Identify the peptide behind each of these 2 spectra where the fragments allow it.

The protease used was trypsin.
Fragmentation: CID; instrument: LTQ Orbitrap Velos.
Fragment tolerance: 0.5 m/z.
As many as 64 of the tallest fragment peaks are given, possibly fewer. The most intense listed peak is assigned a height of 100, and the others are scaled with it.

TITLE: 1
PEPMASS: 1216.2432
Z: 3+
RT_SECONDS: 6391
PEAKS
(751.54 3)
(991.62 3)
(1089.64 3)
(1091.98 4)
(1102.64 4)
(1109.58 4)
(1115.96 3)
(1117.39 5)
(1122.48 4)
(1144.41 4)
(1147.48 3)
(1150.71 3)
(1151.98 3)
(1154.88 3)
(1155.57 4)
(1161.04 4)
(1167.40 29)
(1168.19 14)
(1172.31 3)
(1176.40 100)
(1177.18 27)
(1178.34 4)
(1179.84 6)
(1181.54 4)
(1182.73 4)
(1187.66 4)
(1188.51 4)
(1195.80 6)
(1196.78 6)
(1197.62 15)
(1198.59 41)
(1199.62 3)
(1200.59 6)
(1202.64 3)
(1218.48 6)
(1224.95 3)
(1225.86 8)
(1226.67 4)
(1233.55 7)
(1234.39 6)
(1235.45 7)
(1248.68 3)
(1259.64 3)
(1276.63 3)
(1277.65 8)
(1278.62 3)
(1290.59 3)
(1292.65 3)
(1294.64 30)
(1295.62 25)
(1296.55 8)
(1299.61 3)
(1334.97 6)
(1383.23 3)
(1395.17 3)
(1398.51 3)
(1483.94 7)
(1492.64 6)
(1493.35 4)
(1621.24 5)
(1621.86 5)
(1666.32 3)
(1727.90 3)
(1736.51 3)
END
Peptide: NEFSALGEEAFVPQTDTNAGALFILEEM[Oxidation]QATER picked at isotope +2
How sure: medium
Runners-up: NEFSALGEEAFVPQ[Deamidated]TDTNAGALFILEEM[Oxidation]QATER picked at isotope +1 - very low; NEFSALGEEAFVPQTDTN[Deamidated]AGALFILEEM[Oxidation]QATER picked at isotope +1 - very low
Observed mass: 3645.708 Da (M+2 peak)
Fragment assignments, taking the likeliest candidate:
751.54 → y6
991.62 → y8-18
1167.40 → y21-18(2+)
1176.40 → y21(2+)
1195.80 → b11
1225.86 → y22(2+)
1277.65 → b12-17
1278.62 → b12-17 13C
1294.64 → b12
1295.62 → b12 13C
1334.97 → y24(2+)

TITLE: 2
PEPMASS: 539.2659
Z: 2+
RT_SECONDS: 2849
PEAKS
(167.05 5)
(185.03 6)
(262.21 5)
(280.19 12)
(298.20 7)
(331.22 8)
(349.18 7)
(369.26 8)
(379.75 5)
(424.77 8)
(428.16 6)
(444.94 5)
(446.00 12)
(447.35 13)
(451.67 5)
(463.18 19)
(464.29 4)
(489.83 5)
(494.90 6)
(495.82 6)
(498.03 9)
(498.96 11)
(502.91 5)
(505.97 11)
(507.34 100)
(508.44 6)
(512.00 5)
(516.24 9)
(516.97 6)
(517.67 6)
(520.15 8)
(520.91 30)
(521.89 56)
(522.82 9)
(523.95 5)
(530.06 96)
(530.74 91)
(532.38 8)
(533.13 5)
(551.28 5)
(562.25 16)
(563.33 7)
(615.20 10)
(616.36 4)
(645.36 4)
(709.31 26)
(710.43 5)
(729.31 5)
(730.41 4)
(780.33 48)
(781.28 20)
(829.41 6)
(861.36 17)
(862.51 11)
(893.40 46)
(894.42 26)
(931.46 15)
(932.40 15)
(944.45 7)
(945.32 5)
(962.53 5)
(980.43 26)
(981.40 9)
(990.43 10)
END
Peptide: PSLAM[Oxidation]VNSDK
How sure: high
Runners-up: none close
Modifications: oxidation on M5 | Bond coverage: 9 of 9 | Observed mass: 1076.517 Da | Residues whose order the peaks leave open: none
Fragment assignments:
167.05 → b2-18
185.03 → b2
262.21 → y2
280.19 → b3-18
298.20 → b3
331.22 → y3-18
349.18 → y3
369.26 → b4
447.35 → y8(2+)
463.18 → y4
464.29 → y4 13C
516.24 → b5
530.06 → prec-18(2+)
562.25 → y5
563.33 → y5 13C
615.20 → b6
616.36 → b6 13C
709.31 → y6
710.43 → y6 13C
729.31 → b7
780.33 → y7
781.28 → y7 13C
893.40 → y8
894.42 → y8 13C
931.46 → b9
962.53 → y9-18
980.43 → y9
981.40 → y9 13C